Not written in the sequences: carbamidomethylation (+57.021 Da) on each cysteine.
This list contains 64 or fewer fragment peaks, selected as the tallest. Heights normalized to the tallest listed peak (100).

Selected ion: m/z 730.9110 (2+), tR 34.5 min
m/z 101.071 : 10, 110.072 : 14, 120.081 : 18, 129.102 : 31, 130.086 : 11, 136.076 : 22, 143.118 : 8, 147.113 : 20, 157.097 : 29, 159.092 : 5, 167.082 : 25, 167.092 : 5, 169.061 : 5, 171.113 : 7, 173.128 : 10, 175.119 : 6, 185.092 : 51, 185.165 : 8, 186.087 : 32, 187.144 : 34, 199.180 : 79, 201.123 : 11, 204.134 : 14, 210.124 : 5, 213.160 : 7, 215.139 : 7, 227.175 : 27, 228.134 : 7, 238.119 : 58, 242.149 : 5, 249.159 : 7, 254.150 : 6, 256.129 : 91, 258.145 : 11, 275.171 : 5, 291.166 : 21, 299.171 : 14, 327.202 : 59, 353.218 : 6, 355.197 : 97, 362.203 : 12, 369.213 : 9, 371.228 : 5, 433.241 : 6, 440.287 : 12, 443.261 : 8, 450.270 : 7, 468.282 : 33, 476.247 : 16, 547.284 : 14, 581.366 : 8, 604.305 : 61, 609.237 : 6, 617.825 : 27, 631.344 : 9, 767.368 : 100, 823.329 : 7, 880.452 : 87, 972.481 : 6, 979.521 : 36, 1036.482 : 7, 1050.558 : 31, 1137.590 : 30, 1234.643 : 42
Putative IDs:
#1 ILPSAVIYGANASGK [confident, 99%]
Mods: none | Molecular formula: C66H109N17O20 | Calculated mass: 1459.8035 Da | Error: +2.7 ppm | Intensity explained: 80% | Cleavages seen: 13 of 14 | Protein match: ATPase AAA-type core domain-containing protein (Cthe_2132, A3DHA8) | Location: 41-55 | Precursor neutral mass: 1459.807 Da | Stretches of unproven order: none
Peak identities: 147.11 y1; 204.13 y2; 291.17 y3; 362.20 y4; 476.25 y5; 547.28 y6; 604.31 y7; 767.37 y8; 880.45 y9; 979.52 y10; 1050.56 y11; 1137.59 y12; 1234.64 y13; 617.83 y13^2; 227.18 b2; 581.37 b6; 129.10 y1-18; 130.09 y1-17; 199.18 a2; 143.12 internal AV-28; 157.10 internal PS-28; 167.08 internal PS-18; 171.11 internal AV; 185.09 internal PS; 185.17 internal VI-28; 186.09 internal AN; 213.16 internal VI; 238.12 internal PSA-18; 256.13 internal PSA; 258.15 internal SAV; 355.20 internal PSAV; 369.21 internal LPSA; 371.23 internal SAVI; 468.28 internal PSAVI; 631.34 internal PSAVIY; 136.08 imm(Y)

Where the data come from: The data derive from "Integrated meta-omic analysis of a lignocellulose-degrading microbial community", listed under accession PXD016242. Recorded for this sample: organism: SEM1b microbial consortium (Ruminiclostridium thermocellum, Coprothermobacter proteolyticus, Methanothermobacter thermautotrophicus and others); material: cells from culture; medium: spruce cellulose medium; time: 23 h. Digestion enzyme: trypsin. Run on Q Exactive, fragmented with HCD.